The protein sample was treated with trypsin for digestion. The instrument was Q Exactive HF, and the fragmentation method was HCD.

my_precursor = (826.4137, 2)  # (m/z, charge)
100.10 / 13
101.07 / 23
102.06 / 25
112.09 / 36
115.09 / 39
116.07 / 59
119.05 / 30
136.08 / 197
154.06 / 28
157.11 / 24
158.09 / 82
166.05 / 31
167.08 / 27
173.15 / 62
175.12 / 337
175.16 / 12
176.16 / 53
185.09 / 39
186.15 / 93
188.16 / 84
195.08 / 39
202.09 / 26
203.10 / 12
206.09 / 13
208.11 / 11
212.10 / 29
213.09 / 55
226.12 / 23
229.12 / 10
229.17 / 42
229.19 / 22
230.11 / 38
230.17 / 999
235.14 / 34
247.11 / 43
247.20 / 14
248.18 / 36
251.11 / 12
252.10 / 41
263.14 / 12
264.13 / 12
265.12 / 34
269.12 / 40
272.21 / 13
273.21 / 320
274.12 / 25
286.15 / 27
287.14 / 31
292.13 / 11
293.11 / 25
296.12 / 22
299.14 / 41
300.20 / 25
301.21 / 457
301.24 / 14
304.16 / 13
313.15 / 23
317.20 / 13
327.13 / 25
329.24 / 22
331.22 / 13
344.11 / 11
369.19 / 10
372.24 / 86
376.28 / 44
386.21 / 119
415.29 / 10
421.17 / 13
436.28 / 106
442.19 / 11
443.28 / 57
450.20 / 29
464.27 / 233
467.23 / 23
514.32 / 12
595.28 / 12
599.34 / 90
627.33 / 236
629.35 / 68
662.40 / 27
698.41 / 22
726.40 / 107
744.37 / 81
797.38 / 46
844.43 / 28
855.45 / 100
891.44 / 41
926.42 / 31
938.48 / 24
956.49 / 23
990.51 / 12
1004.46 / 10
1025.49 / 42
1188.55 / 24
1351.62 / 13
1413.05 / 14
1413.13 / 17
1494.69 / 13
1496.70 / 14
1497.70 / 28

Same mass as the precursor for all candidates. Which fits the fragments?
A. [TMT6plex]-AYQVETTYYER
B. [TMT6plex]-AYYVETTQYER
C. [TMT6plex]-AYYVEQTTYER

Answer: B
In terms of matched b and y ions, the counts are 7 for A, 15 for B and 13 for C.

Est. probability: 0.99
What each peak is:
y(1)	175.12
y(2)	304.16
y(3)	467.23
y(4)	595.28
y(6)	797.38
y(7)	926.42
y(8)	1025.49
y(9)	1188.55
y(10)	1351.62
b(1)	301.21
b(2)	464.27
b(3)	627.33
b(4)	726.40
b(5)	855.45
b(6)	956.49
y(1)-H2O	157.11
y(1)-NH3	158.09
y(2)-H2O	286.15
y(2)-NH3	287.14
y(3)-NH3	450.20
b(6)-H2O	938.48
a(1)	273.21
a(2)	436.28
a(3)	599.34
a(4)	698.41
int TT-H2O	185.09
int TT	203.10
int TQ-H2O	212.10
int VE	229.12
int TQ	230.11
int YV-CO	235.14
int YV	263.14
int QY-CO	264.13
int YE-CO	265.12
int QY	292.13
int YE	293.11
int YY-CO	299.14
int YY	327.13
int QYE	421.17
imm. Q	101.07
imm. E	102.06
imm. R-NH3	112.09
imm. Y	136.08
whole tag	230.17